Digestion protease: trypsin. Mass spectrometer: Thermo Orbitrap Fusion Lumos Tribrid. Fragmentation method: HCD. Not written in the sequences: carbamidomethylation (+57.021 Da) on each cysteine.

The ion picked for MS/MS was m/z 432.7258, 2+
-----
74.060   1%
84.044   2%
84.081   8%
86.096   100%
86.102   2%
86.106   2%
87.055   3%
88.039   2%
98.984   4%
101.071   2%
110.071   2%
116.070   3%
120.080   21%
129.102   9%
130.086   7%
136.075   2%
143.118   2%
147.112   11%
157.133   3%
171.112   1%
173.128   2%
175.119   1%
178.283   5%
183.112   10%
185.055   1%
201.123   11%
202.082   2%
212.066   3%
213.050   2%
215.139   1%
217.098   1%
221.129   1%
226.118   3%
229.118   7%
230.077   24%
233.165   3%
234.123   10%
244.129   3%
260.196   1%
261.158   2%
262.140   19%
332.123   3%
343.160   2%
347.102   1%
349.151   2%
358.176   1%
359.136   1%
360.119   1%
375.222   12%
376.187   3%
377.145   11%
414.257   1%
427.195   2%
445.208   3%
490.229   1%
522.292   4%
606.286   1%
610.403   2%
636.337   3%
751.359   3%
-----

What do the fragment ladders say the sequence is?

The 2+ precursor ion, m/z 432.7258, has neutral mass 863.437 Da.

y ions in order from the C-terminus, measured from water plus a proton (19.018):
y1 147.112: +128.094 = K
y2 262.140: +115.028 = D
y3 375.222: +113.082 = L/I
y4 522.292: +147.070 = F
y5 636.337: +114.045 = N
y6 751.359: +115.022 = D
Between the last y ion and the whole peptide (MH+): 113.09 = L/I

b series, reading in from the N-terminus, initial value a proton (1.007):
b2 229.118: +228.111 = a gap (could be D + L/I, or E + V, or M + P, in either order)
b3 343.160: +114.042 = N
b4 490.229: +147.069 = F
Mass difference, last b ion to MH+ minus H2O: 356.20 = an unassigned stretch

The assignment is LDNFLDK, and calculation gives its mass as 863.439 Da. The steps do not tell L from I, so the letters chosen there are not shown by the ladders.

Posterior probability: 99%
Explained peaks: immonium K-NH3 84.081, immonium L/I 86.096, immonium N 87.055, immonium D 88.039, immonium F 120.080, y1-H2O 129.102, y1-NH3 130.086, y1 147.112, a2 201.123, int DN-CO 202.082, b2 229.118, int DN 230.077, int FL-CO 233.165, y2-H2O 244.129, int FL 261.158, y2 262.140, b3 343.160, y3 375.222, y6²⁺ 376.187, int DNF 377.145, b4 490.229, y4 522.292, y5 636.337, y6 751.359